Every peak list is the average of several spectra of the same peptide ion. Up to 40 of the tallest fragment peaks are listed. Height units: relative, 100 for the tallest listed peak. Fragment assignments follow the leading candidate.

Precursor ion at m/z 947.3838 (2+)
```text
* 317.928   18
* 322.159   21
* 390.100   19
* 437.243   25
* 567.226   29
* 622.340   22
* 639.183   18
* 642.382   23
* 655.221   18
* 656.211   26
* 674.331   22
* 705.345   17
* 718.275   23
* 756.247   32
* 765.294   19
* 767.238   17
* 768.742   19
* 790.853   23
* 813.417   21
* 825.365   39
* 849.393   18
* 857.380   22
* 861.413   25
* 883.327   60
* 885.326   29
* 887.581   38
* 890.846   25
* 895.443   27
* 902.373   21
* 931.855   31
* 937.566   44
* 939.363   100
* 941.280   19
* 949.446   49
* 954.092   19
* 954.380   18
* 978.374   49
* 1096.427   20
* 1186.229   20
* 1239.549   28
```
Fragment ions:
y3 +VYR 437.243
y6 +NNC[Carbamidomethyl] 825.365
y10 1239.549
b3 +NC[Carbamidomethyl]D 390.100
b5 +HQ 655.221
b7 +EV 883.327
b8 +A 954.380
b6-NH3 767.238
Candidate peptides:
#1 NC[Carbamidomethyl]DHQEVADNNC[Carbamidomethyl]VYR: 0.90
PTMs: carbamidomethylation on C2 and carbamidomethylation on C12
Chemical formula: C74H112N26O29S2
Calculated mass: 1892.7530 Da
Bonds covered: 6 of 14

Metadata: The origin of the sample is Zea mays. Fragmentation = CID.